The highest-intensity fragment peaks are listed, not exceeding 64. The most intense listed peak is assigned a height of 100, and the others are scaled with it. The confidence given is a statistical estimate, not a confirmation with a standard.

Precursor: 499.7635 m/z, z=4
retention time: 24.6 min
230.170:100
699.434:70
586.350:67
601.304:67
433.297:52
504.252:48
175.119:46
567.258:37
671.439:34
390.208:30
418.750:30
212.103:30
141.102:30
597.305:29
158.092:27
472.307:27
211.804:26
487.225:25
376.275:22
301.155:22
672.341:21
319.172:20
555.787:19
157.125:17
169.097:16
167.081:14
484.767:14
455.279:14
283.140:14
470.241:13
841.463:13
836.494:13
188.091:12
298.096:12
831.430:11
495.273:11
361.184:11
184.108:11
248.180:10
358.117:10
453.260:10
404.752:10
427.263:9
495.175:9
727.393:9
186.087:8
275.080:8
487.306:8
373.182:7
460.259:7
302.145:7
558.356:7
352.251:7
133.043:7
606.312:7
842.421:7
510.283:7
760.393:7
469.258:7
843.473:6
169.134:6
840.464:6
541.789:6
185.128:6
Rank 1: K[+229.1629]NNIHC[+57.0215]NTIAPNAGSR (medium, 80%) / [+229.1629]-KNNIHC[+57.0215]NTIAPNAGSR (very low, 20%)
The site of the modification is ambiguous.
From protein: Peroxisomal multifunctional enzyme type 2 (Hsd17b4, P51660)
Residues: 184-199
Protein's organism: Mus musculus
Measured neutral mass: 1995.025 Da
Fragment matches (best match): 230.170 cleaved tag; 699.434 b4; 586.350 b3; 601.304 y6; 504.252 y5; 175.119 y1; 671.439 a4; 390.208 y4; 418.750 b5^2; 212.103 int(PN); 141.102 int(AP-CO); 597.305 b8-H2O^2; 158.092 y1-NH3; 472.307 b2; 487.225 y5-NH3; 301.155 y6^2; 672.341 y7; 319.172 y3; 555.787 b7^2; 169.097 int(AP); 455.279 b2-NH3; 283.140 int(APN); 836.494 b5; 298.096 int(HC[+57.0215]); 184.108 int(PN-CO); 186.087 int(NA); 275.080 int(C[+57.0215]N); 373.182 y4-NH3; 302.145 y3-NH3; 558.356 a3; 133.043 C(cam) immonium; 606.312 b8^2; 185.128 int(IA)

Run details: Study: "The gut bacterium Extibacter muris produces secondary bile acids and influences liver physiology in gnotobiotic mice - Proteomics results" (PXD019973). The sample analysed here came from Mus musculus. Digestion of the proteins employed trypsin. Instrument of acquisition: Q Exactive HF.